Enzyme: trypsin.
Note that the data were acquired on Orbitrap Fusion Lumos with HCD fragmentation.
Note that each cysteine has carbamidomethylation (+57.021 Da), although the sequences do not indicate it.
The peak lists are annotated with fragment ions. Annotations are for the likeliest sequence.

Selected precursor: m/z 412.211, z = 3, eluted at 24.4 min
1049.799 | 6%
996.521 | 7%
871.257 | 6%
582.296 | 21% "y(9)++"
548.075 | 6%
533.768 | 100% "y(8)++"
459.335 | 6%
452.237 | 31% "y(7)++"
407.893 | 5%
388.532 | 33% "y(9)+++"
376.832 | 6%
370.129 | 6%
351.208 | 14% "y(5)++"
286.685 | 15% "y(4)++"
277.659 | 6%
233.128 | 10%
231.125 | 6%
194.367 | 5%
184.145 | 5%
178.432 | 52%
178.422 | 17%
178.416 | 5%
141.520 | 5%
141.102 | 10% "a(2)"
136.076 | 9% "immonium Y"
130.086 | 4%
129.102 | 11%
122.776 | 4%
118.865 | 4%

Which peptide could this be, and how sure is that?
1. APYSDELRQR [99%]